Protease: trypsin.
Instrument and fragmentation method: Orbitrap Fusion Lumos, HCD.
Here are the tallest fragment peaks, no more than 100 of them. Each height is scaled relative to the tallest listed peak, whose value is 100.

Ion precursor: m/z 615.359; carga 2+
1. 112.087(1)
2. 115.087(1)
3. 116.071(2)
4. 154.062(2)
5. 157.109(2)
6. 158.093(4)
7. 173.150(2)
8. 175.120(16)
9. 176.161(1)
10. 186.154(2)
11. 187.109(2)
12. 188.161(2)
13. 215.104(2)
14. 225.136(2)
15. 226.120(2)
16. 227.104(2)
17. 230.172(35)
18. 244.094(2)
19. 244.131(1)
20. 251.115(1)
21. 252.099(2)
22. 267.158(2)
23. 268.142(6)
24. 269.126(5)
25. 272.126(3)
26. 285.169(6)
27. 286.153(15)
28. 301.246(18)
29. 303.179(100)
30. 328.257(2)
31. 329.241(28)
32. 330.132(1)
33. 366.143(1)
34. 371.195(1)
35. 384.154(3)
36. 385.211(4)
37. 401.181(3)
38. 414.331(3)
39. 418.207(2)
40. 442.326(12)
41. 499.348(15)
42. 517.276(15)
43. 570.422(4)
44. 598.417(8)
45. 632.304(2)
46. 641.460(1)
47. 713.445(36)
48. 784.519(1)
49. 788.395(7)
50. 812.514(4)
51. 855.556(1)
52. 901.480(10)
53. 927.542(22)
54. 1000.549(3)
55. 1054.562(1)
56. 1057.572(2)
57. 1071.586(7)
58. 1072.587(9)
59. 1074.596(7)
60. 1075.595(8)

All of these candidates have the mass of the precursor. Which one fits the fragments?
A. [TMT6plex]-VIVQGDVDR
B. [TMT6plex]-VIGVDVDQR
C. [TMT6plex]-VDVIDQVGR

It is B, [TMT6plex]-VIGVDVDQR. The b and y ion matches total 5 for A, 14 for B and 3 for C.

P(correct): 0.99
Explained peaks: 112.09 -> imm(R-NH3), 157.11 -> y1-H2O, 158.09 -> y1-NH3, 175.12 -> y1, 187.11 -> internal VD-CO, 215.10 -> internal VD, 230.17 -> intact tag, 244.09 -> internal DQ, 272.13 -> internal GVD, 285.17 -> y2-H2O, 286.15 -> y2-NH3, 301.25 -> a1, 303.18 -> y2, 329.24 -> b1, 330.13 -> internal DVD, 371.20 -> internal GVDV, 385.21 -> internal IGVD, 401.18 -> y3-NH3, 414.33 -> a2, 418.21 -> y3, 442.33 -> b2, 499.35 -> b3, 517.28 -> y4, 570.42 -> a4, 598.42 -> b4, 632.30 -> y5, 713.45 -> b5, 784.52 -> a6, 788.40 -> y7, 812.51 -> b6, 901.48 -> y8, 927.54 -> b7